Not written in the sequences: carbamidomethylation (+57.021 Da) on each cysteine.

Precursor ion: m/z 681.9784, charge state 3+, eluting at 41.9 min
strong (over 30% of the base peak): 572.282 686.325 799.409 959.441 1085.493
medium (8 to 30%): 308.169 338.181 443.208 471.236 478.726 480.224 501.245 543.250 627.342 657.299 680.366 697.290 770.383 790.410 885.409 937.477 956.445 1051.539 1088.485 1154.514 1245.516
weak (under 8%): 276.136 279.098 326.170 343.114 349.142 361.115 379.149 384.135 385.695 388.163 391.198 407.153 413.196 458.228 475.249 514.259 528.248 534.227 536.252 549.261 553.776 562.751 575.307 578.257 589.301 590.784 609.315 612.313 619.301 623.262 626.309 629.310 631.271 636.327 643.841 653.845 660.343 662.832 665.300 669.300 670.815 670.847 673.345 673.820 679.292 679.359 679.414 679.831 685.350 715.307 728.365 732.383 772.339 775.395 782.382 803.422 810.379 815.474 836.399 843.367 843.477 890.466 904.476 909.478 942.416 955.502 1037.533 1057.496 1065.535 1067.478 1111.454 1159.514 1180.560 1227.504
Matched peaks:
* 686.325 = y5
* 799.409 = y6
* 959.441 = y7
* 1085.493 = b10
* 572.282 = y4
* 885.409 = b8
* 956.445 = b9
* 657.299 = b6
* 501.245 = y3
* 338.181 = y2
* 1245.516 = b11
* 770.383 = b7
* 480.224 = y7++
* 471.236 = b4
* 478.726 = b9++
* 543.250 = b10++
* 1088.485 = y8
* 443.208 = b8++
* 308.169 = b3
* 669.300 = y5-NH3
* 772.339 = b14++
* 782.382 = y6-NH3
* 1057.496 = a10
* 623.262 = b11++
* 388.163 = int(CIN)
* 1067.478 = b10-H2O
* 385.695 = b7++
* 942.416 = y7-NH3
* 1227.504 = b11-H2O
* 361.115 = int(AEC)
* 1159.514 = y9
Match: VAHYGELDAECINAYYR [0.99]
Elemental formula: C90H130N24O29S
Monoisotopic mass: 2042.9156 Da
Backbone bonds with an ion: 12 of 16

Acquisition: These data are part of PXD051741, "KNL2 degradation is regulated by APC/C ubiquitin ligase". The sample analysed here came from Arabidopsis thaliana. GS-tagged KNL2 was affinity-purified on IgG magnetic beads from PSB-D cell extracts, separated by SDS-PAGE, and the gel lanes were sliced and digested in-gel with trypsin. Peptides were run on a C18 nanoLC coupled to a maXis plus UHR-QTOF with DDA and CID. Experimental condition: extract: IgG bead affinity purification, in-gel tryptic digest. The protease here was trypsin. These spectra were measured on maXis.